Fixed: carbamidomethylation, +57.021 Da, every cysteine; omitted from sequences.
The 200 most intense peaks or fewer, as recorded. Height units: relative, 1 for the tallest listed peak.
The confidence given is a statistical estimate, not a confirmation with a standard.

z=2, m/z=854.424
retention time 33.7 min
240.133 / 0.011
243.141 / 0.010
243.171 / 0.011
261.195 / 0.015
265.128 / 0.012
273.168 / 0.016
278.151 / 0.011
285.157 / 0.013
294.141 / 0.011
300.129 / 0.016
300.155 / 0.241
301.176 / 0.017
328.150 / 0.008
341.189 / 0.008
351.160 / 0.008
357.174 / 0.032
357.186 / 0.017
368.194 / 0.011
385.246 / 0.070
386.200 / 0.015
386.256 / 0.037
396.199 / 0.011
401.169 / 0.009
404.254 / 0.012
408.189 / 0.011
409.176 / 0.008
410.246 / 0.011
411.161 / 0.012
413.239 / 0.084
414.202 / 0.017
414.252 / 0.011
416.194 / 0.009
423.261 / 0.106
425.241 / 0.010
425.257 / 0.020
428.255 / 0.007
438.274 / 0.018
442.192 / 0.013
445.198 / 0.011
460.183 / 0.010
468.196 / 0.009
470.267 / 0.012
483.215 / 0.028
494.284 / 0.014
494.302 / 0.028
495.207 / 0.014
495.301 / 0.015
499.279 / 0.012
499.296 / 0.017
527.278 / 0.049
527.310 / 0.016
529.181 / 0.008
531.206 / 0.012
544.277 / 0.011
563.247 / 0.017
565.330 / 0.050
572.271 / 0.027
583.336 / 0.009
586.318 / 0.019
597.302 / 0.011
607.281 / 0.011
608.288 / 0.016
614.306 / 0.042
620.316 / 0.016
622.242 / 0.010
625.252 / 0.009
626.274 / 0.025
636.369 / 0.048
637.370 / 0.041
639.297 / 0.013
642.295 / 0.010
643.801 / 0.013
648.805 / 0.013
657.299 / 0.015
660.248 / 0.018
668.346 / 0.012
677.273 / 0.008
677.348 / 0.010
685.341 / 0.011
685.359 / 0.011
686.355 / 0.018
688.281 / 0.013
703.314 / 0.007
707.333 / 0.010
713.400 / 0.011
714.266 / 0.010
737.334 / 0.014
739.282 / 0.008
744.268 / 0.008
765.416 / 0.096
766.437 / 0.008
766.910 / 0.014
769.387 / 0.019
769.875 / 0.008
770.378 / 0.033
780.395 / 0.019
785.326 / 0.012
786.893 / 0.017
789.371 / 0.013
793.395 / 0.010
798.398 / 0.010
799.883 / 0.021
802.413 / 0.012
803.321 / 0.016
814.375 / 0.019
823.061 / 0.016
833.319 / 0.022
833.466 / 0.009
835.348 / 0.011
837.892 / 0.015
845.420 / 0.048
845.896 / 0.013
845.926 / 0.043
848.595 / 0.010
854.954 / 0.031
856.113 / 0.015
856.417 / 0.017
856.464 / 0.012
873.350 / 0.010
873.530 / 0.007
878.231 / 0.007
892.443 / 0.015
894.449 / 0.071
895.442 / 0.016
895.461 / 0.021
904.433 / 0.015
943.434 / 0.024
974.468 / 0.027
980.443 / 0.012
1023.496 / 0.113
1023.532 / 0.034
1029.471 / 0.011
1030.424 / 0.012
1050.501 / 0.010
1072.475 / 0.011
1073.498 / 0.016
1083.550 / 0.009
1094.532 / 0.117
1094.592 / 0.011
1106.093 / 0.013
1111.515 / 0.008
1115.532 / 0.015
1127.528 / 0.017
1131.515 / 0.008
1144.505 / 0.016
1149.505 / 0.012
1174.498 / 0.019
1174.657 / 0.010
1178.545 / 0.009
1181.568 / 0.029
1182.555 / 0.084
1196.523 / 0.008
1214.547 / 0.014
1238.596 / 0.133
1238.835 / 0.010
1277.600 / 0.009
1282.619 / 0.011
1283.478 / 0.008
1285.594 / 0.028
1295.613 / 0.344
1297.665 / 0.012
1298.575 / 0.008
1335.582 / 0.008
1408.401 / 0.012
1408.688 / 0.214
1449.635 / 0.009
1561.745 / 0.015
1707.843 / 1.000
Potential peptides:
- IGEIGGSAEEEAAAYIK (0.99)
Modified residues: none
Elemental formula: C74H118N18O28
Calculated monoisotopic mass: 1706.8363 Da
Share of listed intensity explained: 63%
Bonds covered: 14 of 16
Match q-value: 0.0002
Source protein: Succinate--CoA ligase [ADP-forming] subunit alpha (sucD, P0AGF1)
Location: 207-223
Taxon: Escherichia coli
Peptide ends: one end was not made by the enzyme
Residues whose order the peaks leave open: I1-G2, Y15-I16
Fragment assignments: 243.171 = y2-NH3; 300.155 = b3; 357.174 = internal-GEIG; 385.246 = a4; 401.169 = internal-EEAA; 413.239 = b4; 423.261 = y3; 470.267 = b5; 494.302 = y4; 495.301 = y4 isotope; 527.278 = b6; 565.330 = y5; 586.318 = a7; 614.306 = b7; 636.369 = y6; 639.297 = y13-H2O++; 685.341 = b8; 765.416 = y7; 769.387 = y15++; 789.371 = y16-NH3++; 845.420 = prec-H2O++; 845.896 = prec-NH3++; 845.926 = prec-H2O++ isotope; 894.449 = y8; 943.434 = b10; 1023.496 = y9; 1072.475 = b11; 1094.532 = y10; 1181.568 = y11; 1196.523 = b13-H2O; 1214.547 = b13; 1238.596 = y12; 1277.600 = y13-H2O; 1285.594 = b14; 1295.613 = y13; 1408.688 = y14; 1561.745 = b16; 1707.843 = prec

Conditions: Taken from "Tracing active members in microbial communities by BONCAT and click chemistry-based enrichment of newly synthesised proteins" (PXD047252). Species listed for the study: Saccharomyces cerevisiae and Escherichia coli str. K-12 substr. W3110. Experimental condition: extract: newly synthesised protein eluate (amino acid-blocked streptavidin beads). Proteins were subjected to digestion with trypsin. The spectra were recorded on Bruker Daltonics timsTOF series.